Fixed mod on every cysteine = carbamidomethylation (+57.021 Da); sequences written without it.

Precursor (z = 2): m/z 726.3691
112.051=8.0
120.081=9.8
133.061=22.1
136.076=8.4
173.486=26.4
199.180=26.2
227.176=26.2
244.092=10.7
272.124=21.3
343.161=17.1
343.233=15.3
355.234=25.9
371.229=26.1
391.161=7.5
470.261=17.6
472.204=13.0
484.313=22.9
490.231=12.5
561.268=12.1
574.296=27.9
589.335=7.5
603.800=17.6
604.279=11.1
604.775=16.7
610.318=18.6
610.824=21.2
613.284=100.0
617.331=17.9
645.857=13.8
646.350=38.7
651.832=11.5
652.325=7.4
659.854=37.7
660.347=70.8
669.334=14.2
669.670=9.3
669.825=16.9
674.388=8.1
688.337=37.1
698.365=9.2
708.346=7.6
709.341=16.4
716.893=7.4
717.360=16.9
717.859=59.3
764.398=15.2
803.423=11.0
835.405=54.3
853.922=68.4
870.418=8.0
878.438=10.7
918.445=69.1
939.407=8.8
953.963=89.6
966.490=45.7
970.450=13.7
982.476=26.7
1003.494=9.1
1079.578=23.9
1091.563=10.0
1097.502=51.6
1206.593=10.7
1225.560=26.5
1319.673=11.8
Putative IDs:
- LLQDFFNGRDLN - 0.99
Modifications: none; Precursor mass error: +2.2 ppm; Protein: Heat shock 70 kDa protein 1A (HSPA1A, P0DMV8); Taxon: Homo sapiens; Observed mass: 1450.724 Da; Termini: one end was not made by the enzyme
Ions assigned:
133.061 y1 +N
574.296 y5
688.337 y6 +N
835.405 y7 +F
982.476 y8 +F
1097.502 y9 +D
1225.560 y10 +Q
613.284 y10++
669.825 y11++ +L
227.176 b2 +LL
355.234 b3 +Q
470.261 b4 +D
617.331 b5 +F
764.398 b6 +F
878.438 b7 +N
1091.563 b9 +GR
1206.593 b10 +D
603.800 b10++
1319.673 b11 +L
660.347 b11++
343.161 y3-H2O
604.279 y10-H2O++
604.775 y10-NH3++
918.445 b8-NH3
651.832 b11-NH3++
199.180 a2
589.335 a5
717.360 prec-H2O++
717.859 prec-NH3++
244.092 int(QD)
391.161 int(QDF)
120.081 Imm-F

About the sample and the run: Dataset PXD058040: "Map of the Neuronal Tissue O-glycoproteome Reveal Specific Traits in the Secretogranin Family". This sample is of Homo sapiens origin. Sample details: strain: SH-SY5Y; material: conditioned culture medium (secretome); genotype: wild type; medium: serum-free RPMI. The sample was digested using trypsin. Fragmentation by HCD; spectra measured on Orbitrap Fusion.